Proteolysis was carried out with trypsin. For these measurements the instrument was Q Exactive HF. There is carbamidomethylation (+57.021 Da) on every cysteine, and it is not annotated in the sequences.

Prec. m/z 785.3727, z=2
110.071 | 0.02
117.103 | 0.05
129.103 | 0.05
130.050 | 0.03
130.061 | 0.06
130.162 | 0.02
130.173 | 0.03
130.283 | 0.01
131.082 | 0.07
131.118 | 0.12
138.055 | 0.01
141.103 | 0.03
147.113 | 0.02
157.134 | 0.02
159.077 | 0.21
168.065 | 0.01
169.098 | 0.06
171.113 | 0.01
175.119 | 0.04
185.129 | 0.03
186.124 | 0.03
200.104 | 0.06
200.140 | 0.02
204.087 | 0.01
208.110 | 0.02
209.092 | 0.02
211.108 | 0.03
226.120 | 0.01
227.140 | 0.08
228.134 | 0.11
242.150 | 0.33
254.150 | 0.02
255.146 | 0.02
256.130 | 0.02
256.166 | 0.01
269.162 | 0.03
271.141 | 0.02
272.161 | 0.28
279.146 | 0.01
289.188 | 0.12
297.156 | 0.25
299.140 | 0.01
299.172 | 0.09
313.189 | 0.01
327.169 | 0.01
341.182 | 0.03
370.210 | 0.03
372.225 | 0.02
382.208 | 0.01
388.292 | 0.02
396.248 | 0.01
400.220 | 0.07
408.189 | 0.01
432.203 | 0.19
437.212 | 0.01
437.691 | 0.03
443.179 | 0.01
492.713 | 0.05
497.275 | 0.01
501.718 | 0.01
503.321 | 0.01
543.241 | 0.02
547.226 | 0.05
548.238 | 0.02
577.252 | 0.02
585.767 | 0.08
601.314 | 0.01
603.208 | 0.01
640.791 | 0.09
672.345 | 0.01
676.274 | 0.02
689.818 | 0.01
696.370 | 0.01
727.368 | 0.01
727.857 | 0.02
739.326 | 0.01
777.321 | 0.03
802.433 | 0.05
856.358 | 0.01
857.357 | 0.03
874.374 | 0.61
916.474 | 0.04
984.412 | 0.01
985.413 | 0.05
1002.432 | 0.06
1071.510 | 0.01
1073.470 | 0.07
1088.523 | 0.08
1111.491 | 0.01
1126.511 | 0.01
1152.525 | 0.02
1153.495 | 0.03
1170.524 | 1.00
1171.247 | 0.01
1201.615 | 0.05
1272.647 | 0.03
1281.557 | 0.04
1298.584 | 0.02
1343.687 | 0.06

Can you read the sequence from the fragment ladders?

The precursor is at m/z 785.3727, its charge is 2+, and its neutral mass is 1568.731 Da.

From the C-terminus, the y series, with water plus one proton (19.018) as its origin:
y1 175.119: +156.101 = R
y3 432.203: +257.084 = a gap consistent with C(+57.02) + P, or E + Q
y4 547.226: +115.023 = D
y5 676.274: +129.048 = E
y6 777.321: +101.047 = T
y7 874.374: +97.053 = P
y8 1002.432: +128.058 = Q
y9 1073.470: +71.038 = A
y10 1170.524: +97.054 = P
What is left from the last y ion to MH+: 399.21 = an open gap

b series, read from the N-terminus, starting from a proton (1.007):
b2 159.077: +158.070 = a gap consistent with A + S, or G + T
b3 272.161: +113.084 = L/I
b4 400.220: +128.059 = Q
b5 497.275: +97.055 = P
b7 696.370: +199.095 = a gap consistent with A + Q

Putting the steps together: {158.070}LQPAQPTED{257.084}R. This is not a full sequence. I and L are not distinguished.

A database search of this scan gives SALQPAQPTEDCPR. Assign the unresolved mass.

The gap of 158.070 is SA, calculated 158.069.
The gap of 257.084 is C(cam)P, calculated 257.083.
Peptide mass: 1568.725 Da (calculated).

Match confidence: 99%
Ions assigned:
| m/z | ion |
|---|---|
| 175.12 | y1 |
| 432.20 | y3 |
| 547.23 | y4 |
| 676.27 | y5 |
| 777.32 | y6 |
| 874.37 | y7 |
| 437.69 | y7^2 |
| 1002.43 | y8 |
| 501.72 | y8^2 |
| 1073.47 | y9 |
| 1170.52 | y10 |
| 585.77 | y10^2 |
| 159.08 | b2 |
| 272.16 | b3 |
| 400.22 | b4 |
| 497.28 | b5 |
| 696.37 | b7 |
| 255.15 | y2-NH3 |
| 856.36 | y7-H2O |
| 985.41 | y8-NH3 |
| 492.71 | y8-H2O^2 |
| 1153.50 | y10-NH3 |
| 577.25 | y10-NH3^2 |
| 640.79 | y11-H2O^2 |
| 254.15 | b3-H2O |
| 382.21 | b4-H2O |
| 131.08 | a2 |
| 372.23 | a4 |
| 141.10 | internal PA-CO |
| 157.13 | internal AL-CO |
| 169.10 | internal PA |
| 185.13 | internal AL |
| 200.10 | internal AQ |
| 226.12 | internal QP |
| 242.15 | internal LQ |
| 297.16 | internal QPA |
| 313.19 | internal ALQ |
| 327.17 | internal QPT |
| 443.18 | internal PTED |
| 603.21 | internal PTEDC |